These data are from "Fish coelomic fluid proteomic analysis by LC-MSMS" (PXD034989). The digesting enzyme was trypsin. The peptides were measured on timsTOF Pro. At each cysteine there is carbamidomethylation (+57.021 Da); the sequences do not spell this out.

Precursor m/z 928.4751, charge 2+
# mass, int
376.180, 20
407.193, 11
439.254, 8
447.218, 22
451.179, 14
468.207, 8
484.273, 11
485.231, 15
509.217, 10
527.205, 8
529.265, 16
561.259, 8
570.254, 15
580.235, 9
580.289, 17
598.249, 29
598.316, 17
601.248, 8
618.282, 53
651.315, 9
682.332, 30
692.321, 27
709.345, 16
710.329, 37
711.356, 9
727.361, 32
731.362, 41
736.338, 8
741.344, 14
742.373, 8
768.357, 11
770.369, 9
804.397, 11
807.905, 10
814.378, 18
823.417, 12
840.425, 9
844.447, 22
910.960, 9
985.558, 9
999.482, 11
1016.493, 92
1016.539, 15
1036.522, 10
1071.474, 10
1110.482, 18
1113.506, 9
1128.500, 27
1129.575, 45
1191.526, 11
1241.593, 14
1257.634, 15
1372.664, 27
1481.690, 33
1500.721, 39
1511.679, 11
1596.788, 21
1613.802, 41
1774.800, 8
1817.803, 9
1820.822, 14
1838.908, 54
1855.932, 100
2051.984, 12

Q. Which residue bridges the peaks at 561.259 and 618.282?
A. Difference 57.023, in line with glycine (G) (residue mass 57.021).

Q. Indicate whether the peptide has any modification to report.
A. No modifications to list.

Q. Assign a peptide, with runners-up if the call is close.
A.
* ELLQNELGDILGNANDK (confidence 0.99)

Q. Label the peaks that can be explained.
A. y3 (376.180), y4 (447.218), y5 (561.259), y6 (618.282), y7 (731.362), y8 (844.447), y10 (1016.493), y11 (1129.575), y13 (1372.664), y14 (1500.721), y15 (1613.802), b4 (484.273), b5 (598.316), b6 (727.361), y6-NH3 (601.248), y12-NH3 (1241.593), y15-NH3 (1596.788), b6-H2O (709.345), b6-NH3 (710.329), b7-NH3 (823.417), p (1855.932), internal LQNE (485.231)

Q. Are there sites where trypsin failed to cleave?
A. Zero.

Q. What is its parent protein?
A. Protein S100 (LOC116047322, A0A8C9YWZ9, Sander lucioperca), residues 35 to 51.

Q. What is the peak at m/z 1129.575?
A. The signal at m/z 1129.575 corresponds to y11, namely the last 11 residues (LGDILGNANDK), charge 1+.